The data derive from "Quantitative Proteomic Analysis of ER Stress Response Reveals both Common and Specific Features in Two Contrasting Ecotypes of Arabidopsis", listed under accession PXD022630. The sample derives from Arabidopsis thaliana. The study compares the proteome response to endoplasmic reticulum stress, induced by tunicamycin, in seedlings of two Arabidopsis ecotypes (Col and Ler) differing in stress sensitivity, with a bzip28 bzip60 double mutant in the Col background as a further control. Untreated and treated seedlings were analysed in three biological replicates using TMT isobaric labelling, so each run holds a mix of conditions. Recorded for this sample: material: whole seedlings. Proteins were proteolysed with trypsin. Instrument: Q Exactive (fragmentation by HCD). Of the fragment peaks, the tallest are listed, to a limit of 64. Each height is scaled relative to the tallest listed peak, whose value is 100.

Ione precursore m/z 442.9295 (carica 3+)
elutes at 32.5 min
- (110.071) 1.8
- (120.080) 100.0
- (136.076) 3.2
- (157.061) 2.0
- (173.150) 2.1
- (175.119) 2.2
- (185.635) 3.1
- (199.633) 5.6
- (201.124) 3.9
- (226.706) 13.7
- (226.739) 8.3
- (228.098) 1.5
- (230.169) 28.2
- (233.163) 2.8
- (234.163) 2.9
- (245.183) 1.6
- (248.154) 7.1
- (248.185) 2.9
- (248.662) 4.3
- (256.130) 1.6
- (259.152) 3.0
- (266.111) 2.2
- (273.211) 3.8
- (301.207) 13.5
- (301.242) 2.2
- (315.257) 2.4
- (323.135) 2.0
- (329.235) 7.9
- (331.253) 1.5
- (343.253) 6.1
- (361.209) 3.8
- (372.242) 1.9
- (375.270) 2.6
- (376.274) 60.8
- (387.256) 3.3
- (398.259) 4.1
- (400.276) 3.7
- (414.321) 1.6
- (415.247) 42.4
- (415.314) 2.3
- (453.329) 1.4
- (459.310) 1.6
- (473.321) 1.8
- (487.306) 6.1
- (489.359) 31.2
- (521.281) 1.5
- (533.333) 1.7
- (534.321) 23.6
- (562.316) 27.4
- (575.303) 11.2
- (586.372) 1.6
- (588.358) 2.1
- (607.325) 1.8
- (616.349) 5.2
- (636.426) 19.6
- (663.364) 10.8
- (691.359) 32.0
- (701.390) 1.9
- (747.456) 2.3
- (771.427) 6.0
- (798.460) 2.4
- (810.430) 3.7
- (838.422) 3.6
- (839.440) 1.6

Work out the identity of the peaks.
376.274 y(1) | 489.359 y(2) | 245.183 y(2) 2+ | 636.426 y(3) | 301.207 b(1) | 415.247 b(2) | 562.316 b(3) | 691.359 b(4) | 838.422 b(5) | 747.456 y(4)-H2O | 273.211 a(1) | 387.256 a(2) | 534.321 a(3) | 663.364 a(4) | 810.430 a(5) | 120.080 immonium F | 230.169 tag ion

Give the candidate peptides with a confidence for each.
[TMT6plex]-ANFEFLK[TMT6plex]
Estimated confidence: 0.99

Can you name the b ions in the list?
b1, b2, b3, b4 and b5.

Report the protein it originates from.
Xylose isomerase (XYLA, Q9FKK7), residues 126 to 132 (not unique: other genes encoding it, 4).

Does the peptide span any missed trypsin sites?
Missed sites: 0.

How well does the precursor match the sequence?
Referenced to the computed m/z of 442.9322, the error is -6.2 ppm.